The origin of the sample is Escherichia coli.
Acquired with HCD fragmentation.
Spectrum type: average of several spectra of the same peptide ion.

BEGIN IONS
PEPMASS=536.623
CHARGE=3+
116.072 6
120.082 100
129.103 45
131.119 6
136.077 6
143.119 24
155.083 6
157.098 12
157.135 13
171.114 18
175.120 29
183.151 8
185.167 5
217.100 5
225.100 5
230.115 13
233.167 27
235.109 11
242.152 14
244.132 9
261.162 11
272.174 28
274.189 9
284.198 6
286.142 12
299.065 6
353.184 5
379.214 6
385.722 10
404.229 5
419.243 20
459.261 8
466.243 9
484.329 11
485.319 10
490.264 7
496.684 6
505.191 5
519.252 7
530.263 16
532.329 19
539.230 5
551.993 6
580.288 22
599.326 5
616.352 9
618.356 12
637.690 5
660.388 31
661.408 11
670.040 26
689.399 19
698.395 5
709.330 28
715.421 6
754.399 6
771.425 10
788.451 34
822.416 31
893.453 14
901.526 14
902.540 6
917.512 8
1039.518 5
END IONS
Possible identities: {"FILAGNVALENSGFR": "99%"}
Modified residues: none
Elemental formula: C73H114N20O21
Theoretical neutral mass: 1606.8467 Da
Matched intensity: 36%
Bonds covered: 9 of 14
Matched peaks:
* 120.08 = F immonium
* 822.42 = y7
* 175.12 = y1
* 709.33 = y6
* 233.17 = a2
* 580.29 = y5
* 893.45 = y8
* 242.15 = LAG internal
* 261.16 = b2
* 616.35 = b6
* 466.24 = y4
* 715.42 = b7
* 284.20 = VAL internal
* 379.21 = y3
* 698.40 = b7-NH3
* 599.33 = b6-NH3